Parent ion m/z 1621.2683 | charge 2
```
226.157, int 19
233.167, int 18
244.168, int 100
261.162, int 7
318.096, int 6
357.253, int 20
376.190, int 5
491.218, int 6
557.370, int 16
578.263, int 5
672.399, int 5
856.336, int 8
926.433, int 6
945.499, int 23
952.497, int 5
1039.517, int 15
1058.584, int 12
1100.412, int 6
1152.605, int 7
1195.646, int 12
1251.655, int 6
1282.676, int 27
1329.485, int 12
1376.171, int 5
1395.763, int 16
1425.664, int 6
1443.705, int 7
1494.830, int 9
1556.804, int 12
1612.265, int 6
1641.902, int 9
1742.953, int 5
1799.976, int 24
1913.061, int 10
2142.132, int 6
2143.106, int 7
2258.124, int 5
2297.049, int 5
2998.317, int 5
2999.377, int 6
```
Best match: FIDDSYDEDNDIGTFVISHIGSEDSLLPK (confidence 0.99)
Bond coverage: 19 of 28
Residues whose order the peaks leave open: F1-I2, S5-D7, E8-D9, N10-D11, G21-E23, S25-L26, P28-K29
Interpreted peaks: 226.157 [y_2-H2O]; 233.167 [a_2]; 244.168 [y_2]; 261.162 [b_2]; 318.096 [int. DDS]; 357.253 [y_3]; 376.190 [b_3]; 491.218 [b_4]; 557.370 [y_5]; 672.399 [y_6]; 856.336 [b_7]; 945.499 [y_9]; 1058.584 [y_10]; 1100.412 [b_9]; 1195.646 [y_11]; 1282.676 [y_12]; 1329.485 [b_11]; 1376.171 [y_25++]; 1395.763 [y_13]; 1494.830 [y_14]; 1612.265 [prec-H2O++]; 1641.902 [y_15]; 1742.953 [y_16]; 1799.976 [y_17]; 1913.061 [y_18]; 2142.132 [y_20]; 2297.049 [b_20]

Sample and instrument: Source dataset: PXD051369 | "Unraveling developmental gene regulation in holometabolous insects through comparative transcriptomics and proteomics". The sample material stems from Bombyx mori. Recorded for this sample: material: whole animal; time: egg, freshly laid (white); stage: egg. Digested with trypsin. Peptides were fragmented with HCD and the spectra were recorded on Orbitrap Exploris 480.